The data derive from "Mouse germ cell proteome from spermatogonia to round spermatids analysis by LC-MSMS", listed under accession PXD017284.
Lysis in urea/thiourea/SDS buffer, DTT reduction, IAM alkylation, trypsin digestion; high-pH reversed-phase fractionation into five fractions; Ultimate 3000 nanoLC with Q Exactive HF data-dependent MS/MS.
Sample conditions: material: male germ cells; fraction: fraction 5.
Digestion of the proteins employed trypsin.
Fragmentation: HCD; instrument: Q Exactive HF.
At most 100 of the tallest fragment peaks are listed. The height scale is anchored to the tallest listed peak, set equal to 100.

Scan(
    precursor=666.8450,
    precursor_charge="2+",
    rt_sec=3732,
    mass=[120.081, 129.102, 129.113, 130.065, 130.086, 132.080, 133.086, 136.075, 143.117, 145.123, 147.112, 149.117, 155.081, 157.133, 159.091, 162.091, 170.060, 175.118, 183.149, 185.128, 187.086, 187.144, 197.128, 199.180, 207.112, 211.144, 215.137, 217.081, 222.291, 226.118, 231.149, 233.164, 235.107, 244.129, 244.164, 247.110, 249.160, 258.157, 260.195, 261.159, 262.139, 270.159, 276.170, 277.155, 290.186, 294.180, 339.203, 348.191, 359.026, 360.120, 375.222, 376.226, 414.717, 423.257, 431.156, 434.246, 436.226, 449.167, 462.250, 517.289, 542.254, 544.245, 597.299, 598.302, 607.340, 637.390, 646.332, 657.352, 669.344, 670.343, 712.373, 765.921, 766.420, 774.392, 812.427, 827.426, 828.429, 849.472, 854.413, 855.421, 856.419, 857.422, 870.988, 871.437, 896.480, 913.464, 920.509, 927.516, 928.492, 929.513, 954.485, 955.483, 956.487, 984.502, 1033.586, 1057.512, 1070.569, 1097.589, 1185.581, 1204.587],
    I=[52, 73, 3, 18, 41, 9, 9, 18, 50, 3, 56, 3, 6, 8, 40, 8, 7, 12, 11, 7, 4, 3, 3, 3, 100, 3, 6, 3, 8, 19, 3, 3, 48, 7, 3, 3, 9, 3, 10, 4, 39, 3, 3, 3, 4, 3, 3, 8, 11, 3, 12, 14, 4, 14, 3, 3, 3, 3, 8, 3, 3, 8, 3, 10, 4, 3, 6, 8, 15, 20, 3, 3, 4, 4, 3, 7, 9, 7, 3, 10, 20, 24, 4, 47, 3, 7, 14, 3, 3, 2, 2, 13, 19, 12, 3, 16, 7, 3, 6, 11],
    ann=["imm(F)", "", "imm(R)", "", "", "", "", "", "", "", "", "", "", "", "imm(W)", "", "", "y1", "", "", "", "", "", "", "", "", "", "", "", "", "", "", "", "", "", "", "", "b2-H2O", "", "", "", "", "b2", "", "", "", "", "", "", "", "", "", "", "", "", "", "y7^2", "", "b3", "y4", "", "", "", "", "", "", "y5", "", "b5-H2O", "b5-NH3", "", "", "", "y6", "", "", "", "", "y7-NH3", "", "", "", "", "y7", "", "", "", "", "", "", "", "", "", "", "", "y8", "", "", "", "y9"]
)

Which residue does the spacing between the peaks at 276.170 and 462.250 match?
Difference 186.080, in line with tryptophan (W) (residue mass 186.079).

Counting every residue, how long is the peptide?
Number of residues: 10.

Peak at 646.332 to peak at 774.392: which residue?
The residue matching the gap of 128.060 is glutamine (Q), residue mass 128.059.

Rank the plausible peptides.
KFWPQEVWGR (very high, 99%)

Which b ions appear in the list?
b2 and b3.

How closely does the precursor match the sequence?
The m/z should be 666.8460 in theory, so the error is -1.5 ppm.

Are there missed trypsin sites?
1, after K1.

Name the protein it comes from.
Squalene synthase (Fdft1, P53798), residues 229 to 238 (not unique: other genes encoding it, 1).